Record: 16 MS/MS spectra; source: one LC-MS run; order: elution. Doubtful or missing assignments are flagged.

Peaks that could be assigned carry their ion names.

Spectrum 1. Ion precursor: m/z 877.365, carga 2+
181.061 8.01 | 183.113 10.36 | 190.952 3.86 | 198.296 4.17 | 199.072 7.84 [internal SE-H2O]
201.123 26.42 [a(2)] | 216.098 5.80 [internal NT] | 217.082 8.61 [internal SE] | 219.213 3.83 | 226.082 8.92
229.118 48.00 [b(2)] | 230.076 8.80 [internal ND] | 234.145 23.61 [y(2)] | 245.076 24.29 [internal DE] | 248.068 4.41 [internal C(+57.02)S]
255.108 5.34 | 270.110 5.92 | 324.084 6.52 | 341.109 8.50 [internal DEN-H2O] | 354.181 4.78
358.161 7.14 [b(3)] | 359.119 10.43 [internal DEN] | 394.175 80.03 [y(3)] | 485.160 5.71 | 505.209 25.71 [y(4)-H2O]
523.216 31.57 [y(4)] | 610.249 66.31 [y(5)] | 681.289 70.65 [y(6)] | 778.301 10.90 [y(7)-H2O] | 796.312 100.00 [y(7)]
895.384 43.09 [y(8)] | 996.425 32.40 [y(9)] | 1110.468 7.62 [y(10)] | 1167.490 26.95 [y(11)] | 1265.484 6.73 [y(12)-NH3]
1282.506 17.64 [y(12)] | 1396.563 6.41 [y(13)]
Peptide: IDENDGNTVDASEC(+57.02)SK
Assignment confidence: confident, 99%
Alternative assignments: none found

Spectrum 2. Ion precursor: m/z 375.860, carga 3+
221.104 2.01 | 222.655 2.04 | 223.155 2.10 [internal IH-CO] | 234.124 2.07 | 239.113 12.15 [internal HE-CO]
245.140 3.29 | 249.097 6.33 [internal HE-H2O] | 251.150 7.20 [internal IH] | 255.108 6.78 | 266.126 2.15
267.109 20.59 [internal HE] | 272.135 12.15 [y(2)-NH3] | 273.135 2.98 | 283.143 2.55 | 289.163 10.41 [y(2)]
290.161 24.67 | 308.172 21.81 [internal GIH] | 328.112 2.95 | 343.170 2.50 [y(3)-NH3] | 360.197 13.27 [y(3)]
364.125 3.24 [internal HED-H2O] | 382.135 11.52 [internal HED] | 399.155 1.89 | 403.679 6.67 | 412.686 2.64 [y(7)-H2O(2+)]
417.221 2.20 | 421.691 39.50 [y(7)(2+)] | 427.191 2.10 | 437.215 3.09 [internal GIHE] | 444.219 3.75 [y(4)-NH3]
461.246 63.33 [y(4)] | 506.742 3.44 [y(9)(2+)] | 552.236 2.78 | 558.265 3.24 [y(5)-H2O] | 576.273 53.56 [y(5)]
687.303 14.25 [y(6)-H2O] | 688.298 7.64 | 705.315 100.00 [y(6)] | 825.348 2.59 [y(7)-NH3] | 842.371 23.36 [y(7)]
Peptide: LGIHEDTANR
Assignment confidence: confident, 99%
Alternative assignments: none found

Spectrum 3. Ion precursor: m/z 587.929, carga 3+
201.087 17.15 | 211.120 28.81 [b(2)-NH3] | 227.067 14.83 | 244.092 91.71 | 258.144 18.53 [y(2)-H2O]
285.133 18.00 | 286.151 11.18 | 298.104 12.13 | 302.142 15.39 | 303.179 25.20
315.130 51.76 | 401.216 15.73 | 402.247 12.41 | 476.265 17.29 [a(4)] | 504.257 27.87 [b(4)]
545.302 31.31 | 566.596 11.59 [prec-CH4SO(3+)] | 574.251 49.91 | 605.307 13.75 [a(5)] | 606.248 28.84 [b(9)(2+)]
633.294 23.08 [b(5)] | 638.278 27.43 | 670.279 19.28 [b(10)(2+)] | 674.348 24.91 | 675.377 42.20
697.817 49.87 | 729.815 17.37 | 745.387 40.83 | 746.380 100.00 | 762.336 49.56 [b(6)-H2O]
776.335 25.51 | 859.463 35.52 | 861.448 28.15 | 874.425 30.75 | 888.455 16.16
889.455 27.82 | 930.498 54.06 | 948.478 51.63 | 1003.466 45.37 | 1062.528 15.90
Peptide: ARFEEM(+15.99)C(+57.02)RDQFEK
Assignment confidence: probable, 90%
Alternative assignments: none found

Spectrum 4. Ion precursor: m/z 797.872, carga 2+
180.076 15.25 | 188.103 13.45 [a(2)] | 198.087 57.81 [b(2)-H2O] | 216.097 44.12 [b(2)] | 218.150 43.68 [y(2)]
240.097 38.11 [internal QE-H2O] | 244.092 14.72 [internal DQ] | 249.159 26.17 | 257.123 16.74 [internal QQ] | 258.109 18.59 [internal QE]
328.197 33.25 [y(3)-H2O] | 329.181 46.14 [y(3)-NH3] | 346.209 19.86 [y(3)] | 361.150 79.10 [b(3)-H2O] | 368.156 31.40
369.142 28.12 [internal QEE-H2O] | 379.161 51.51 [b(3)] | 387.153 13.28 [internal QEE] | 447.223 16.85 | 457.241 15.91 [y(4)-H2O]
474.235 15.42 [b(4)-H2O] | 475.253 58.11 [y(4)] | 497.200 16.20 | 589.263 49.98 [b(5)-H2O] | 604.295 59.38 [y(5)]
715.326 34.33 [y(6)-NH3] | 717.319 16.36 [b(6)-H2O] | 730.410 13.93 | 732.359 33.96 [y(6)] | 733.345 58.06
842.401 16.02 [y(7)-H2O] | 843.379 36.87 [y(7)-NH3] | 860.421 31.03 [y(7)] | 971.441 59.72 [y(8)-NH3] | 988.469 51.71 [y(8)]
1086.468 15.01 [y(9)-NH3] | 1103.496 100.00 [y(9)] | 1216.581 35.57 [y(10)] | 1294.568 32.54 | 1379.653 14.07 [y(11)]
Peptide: QSYLDQQQEEQAK
Assignment confidence: confident, 99%
Alternative assignments: none found

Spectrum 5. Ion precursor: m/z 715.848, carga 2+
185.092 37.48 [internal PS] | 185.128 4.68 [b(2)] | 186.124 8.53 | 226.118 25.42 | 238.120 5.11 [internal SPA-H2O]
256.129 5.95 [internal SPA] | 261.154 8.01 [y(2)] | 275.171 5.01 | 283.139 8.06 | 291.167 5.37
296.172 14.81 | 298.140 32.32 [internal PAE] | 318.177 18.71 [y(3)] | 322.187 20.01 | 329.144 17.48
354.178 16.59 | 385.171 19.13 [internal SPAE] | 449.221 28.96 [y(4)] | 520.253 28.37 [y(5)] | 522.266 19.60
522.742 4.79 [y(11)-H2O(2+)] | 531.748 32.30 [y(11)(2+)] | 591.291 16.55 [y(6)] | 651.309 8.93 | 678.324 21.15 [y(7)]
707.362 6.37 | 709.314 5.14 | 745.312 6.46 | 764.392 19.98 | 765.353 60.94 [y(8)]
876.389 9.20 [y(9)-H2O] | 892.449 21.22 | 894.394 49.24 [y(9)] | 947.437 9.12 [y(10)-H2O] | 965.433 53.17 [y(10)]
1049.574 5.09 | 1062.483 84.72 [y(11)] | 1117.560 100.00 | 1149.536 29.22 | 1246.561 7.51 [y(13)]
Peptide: ALPSPAESSAAMGNK
Assignment confidence: confident, 99%
Alternative assignments: none found
Likely interfering peptide: QGKPQQLEAEFR (2+, m/z 715.87): y(2) 322.187, y(4) 522.266, y(5) 651.309, y(6) 764.392, y(7) 892.449, y(9) 1117.560

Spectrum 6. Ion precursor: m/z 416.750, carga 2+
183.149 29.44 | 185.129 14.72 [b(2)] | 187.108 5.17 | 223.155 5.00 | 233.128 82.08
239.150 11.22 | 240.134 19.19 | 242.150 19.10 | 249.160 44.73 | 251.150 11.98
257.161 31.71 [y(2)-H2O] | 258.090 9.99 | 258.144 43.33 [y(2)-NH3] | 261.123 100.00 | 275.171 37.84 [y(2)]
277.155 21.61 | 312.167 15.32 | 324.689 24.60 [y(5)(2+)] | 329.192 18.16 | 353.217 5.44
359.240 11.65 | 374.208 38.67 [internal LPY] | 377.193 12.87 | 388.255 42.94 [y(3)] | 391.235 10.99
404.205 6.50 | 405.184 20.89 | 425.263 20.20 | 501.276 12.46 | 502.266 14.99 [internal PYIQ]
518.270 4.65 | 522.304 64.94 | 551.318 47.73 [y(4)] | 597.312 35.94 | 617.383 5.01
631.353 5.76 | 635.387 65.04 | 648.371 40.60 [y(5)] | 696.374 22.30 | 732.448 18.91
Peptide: ALPYIQK
Assignment confidence: confident, 99%
Alternative assignments: none found

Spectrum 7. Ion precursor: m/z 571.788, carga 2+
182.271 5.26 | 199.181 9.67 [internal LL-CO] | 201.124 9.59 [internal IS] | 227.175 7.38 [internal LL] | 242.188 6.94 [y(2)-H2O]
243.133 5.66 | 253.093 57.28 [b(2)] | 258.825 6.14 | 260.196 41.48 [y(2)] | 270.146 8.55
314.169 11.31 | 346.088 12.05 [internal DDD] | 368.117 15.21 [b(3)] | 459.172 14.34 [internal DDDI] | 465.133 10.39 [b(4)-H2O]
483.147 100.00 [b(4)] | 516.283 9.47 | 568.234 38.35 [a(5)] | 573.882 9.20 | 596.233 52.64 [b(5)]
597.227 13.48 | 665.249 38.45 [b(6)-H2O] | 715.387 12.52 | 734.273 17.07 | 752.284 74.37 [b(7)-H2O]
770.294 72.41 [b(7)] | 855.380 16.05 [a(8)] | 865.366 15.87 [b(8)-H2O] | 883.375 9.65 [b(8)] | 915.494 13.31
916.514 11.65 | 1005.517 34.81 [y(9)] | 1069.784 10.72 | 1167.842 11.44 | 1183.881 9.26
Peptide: HDDDISSLLK
Assignment confidence: confident, 99%
Alternative assignments: none found

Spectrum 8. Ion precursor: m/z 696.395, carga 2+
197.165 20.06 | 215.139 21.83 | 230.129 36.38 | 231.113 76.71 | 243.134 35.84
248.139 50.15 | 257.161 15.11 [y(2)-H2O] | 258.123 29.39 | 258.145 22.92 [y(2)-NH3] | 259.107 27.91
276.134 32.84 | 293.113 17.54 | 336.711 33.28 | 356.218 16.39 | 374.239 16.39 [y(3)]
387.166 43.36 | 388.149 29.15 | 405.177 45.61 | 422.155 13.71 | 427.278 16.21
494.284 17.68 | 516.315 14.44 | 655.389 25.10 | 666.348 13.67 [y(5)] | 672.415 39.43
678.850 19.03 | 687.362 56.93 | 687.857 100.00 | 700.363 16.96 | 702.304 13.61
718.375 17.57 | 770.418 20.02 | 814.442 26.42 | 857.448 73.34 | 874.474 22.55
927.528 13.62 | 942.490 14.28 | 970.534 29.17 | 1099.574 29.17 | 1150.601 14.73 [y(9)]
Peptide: KIELLEYEVQK
Assignment confidence: probable, 90%
Alternative assignments: none found

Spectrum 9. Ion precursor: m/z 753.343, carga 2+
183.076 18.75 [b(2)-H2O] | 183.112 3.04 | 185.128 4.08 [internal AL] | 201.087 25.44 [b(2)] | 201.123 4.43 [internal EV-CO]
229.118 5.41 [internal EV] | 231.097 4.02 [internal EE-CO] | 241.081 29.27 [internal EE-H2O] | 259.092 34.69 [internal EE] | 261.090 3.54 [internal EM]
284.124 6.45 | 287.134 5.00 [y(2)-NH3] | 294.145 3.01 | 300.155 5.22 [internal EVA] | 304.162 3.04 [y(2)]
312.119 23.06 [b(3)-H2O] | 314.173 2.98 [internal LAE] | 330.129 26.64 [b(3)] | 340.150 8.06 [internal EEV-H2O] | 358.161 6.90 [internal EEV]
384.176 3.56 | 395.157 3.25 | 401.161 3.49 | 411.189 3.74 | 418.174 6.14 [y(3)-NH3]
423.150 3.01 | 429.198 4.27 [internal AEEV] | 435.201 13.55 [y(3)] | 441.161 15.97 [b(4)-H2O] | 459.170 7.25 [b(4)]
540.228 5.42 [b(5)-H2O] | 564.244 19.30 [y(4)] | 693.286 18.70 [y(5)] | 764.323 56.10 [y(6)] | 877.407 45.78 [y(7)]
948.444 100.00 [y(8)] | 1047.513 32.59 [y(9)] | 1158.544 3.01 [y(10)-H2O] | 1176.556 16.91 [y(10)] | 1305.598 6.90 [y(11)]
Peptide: EAEEVALAEEMER
Assignment confidence: confident, 99%
Alternative assignments: none found

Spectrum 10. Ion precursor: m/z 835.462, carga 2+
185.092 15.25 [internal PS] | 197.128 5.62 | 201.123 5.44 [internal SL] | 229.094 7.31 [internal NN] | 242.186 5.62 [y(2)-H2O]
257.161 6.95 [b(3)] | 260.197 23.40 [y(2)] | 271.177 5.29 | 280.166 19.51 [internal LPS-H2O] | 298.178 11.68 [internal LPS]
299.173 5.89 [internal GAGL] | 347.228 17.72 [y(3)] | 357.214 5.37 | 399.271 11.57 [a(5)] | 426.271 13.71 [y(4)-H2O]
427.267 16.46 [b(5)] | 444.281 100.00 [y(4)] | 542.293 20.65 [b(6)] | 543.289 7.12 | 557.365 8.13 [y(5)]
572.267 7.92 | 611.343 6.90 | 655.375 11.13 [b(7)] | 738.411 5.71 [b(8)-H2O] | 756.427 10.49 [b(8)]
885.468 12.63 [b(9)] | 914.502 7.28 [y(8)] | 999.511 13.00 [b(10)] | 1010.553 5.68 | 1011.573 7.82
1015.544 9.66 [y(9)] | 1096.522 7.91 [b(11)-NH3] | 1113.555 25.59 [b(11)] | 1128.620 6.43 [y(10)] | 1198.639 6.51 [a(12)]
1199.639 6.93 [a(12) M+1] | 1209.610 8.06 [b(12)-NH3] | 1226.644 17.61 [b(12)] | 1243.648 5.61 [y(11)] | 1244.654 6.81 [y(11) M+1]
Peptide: KGAGLDLTENNLPSLK
Assignment confidence: confident, 99%
Alternative assignments: none found

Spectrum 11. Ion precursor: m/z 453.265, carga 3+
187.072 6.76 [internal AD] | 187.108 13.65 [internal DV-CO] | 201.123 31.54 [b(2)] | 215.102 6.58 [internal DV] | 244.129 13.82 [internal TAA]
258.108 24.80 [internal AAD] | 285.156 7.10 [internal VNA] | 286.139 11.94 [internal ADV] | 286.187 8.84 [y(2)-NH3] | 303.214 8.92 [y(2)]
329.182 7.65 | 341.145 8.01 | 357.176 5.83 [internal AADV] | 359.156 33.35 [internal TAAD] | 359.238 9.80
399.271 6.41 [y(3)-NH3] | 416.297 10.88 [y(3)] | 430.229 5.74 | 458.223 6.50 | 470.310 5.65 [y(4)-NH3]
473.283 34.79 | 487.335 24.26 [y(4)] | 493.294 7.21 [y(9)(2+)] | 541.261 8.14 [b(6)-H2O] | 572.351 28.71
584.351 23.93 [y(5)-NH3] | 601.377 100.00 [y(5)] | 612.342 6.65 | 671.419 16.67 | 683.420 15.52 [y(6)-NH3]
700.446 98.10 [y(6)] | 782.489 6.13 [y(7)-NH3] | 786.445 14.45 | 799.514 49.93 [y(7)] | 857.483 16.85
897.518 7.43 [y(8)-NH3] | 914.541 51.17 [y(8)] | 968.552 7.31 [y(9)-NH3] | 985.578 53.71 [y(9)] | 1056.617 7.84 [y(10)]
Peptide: TVTAADVVNALRK
Assignment confidence: confident, 99%
Alternative assignments: none found

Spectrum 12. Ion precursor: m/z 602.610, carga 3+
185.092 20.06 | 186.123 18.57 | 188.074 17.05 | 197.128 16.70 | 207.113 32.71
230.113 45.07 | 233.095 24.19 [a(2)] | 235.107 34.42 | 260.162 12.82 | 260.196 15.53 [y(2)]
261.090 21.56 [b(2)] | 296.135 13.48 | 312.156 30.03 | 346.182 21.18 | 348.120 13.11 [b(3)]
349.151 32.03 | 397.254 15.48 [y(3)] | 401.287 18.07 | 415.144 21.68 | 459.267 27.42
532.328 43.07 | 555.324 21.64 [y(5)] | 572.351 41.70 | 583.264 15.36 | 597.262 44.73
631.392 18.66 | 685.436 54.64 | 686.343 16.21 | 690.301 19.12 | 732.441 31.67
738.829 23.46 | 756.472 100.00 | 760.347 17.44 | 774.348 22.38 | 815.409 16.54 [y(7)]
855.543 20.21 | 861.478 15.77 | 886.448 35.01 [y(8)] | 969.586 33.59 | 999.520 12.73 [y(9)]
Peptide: MESMQAEIAEMGTHIK
Assignment confidence: confident, 99%
Alternative assignments: none found

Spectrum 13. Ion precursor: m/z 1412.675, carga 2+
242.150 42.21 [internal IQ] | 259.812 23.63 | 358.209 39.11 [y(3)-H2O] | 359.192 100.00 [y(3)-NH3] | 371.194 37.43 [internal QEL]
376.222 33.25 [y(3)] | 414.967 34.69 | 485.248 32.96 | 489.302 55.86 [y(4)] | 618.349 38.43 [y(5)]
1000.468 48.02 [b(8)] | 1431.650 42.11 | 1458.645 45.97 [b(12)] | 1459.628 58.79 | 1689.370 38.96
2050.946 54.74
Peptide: TLEEDRQQSNQELC(+57.02)AYIQELQTK
Assignment confidence: possible, 60%
Alternative assignments: none found

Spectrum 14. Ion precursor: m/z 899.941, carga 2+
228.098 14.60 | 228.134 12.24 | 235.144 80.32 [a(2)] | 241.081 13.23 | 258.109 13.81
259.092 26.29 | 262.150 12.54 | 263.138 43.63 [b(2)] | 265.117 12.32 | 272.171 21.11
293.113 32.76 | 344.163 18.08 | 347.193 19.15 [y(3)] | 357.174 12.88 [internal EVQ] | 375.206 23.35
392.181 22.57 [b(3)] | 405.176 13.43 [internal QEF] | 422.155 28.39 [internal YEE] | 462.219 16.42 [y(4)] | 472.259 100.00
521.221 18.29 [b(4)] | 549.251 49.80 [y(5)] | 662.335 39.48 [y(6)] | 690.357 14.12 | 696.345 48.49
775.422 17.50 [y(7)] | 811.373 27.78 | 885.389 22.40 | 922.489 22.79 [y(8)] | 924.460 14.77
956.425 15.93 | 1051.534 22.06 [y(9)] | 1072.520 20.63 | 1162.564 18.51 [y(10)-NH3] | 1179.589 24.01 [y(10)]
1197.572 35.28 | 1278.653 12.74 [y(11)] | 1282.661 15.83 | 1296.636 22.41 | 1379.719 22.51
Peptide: VYEEVQEFLLSDAEK
Assignment confidence: confident, 99%
Alternative assignments: none found
Likely interfering peptide: ERPANAMDALGAASNQLLSGSAVPPMK (3+, m/z 899.46): y(3) 375.206, y(4) 472.259, b(8) 885.389, b(9) 956.425, b(12) 1197.572

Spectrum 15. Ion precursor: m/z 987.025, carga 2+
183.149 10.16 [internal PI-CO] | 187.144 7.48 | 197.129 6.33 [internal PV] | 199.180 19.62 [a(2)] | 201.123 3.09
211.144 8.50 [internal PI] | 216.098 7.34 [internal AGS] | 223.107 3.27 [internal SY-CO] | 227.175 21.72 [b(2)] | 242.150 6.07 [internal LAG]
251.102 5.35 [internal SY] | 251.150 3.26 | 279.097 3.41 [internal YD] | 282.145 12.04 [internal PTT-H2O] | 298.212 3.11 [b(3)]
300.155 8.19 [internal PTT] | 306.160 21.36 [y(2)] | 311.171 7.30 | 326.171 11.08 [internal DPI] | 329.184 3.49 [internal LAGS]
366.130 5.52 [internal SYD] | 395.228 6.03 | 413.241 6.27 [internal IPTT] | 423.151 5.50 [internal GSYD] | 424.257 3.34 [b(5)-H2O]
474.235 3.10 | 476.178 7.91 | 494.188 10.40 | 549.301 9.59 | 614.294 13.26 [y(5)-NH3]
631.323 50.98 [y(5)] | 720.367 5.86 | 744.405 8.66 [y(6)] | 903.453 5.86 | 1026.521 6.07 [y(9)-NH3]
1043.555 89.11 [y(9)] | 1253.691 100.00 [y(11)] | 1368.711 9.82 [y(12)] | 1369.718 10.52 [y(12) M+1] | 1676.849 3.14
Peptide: ILAGSYDPIPTTIPVEMR
Assignment confidence: probable, 90%
Alternative assignments: none found

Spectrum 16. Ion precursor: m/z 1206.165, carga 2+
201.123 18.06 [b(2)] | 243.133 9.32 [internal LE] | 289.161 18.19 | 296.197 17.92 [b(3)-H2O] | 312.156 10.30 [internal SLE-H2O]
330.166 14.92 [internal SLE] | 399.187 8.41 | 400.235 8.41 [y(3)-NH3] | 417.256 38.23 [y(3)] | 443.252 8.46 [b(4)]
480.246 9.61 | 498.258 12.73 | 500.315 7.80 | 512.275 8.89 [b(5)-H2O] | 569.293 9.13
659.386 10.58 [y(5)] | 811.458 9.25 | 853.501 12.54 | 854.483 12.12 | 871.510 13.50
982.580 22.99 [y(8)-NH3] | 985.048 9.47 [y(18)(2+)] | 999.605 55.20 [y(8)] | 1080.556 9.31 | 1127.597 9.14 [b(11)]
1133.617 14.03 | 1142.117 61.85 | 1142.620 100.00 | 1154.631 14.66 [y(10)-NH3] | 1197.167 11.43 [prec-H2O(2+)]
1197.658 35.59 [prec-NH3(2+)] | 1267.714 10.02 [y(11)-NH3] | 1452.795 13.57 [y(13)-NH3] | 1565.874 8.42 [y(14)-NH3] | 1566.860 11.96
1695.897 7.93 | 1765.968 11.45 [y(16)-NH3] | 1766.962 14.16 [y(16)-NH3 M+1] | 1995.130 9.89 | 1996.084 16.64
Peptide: ISLESVAELNALGDALRLENRK
Assignment confidence: probable, 90%
Alternative assignments: none found

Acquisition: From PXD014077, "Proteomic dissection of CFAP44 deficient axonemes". Derived from Leishmania mexicana MHOM/GT/2001/U1103. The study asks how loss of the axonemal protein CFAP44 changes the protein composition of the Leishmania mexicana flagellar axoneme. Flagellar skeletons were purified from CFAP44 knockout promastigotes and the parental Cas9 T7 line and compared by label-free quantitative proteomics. The sample: strain: MHOM/GT/2001/U1103 Cas9 T7; material: flagellar skeletons (axonemes) of promastigotes; genotype: parental (Cas9 T7); extract: detergent- and salt-insoluble flagellar skeleton fraction. Proteolysis: trypsin. Note that the data were acquired on Q Exactive with HCD fragmentation.